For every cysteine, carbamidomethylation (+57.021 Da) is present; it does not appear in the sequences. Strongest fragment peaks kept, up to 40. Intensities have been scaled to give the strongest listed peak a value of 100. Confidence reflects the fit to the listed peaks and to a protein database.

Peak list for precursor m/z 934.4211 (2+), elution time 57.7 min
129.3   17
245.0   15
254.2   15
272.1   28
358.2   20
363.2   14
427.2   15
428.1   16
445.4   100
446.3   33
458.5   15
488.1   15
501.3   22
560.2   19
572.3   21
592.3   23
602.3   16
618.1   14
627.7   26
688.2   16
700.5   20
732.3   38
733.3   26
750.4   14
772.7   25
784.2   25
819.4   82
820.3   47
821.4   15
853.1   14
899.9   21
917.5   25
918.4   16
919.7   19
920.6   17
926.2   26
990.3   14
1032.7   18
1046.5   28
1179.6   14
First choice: DSSFNGTNLISN[Deamidated]GDPSNK
Estimated confidence: about even, 40%
Could also be: none found
Precursor neutral mass: 1866.828 Da
Assignments:
* 272.1 = b(3)-H2O
* 427.2 = y(4)-H2O
* 445.4 = y(4)
* 446.3 = y(4) 13C
* 560.2 = y(5)
* 732.3 = y(7)
* 819.4 = y(8)
* 820.3 = y(8) 13C

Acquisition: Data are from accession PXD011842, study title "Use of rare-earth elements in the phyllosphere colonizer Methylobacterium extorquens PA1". The biological material was derived from Methylorubrum extorquens PA1. The sample: strain: PA1; material: bacterial cells. Digestion protease: trypsin. Instrument: Orbitrap Fusion (fragmentation by HCD). MS2 resolution: low (0.5 m/z tolerance).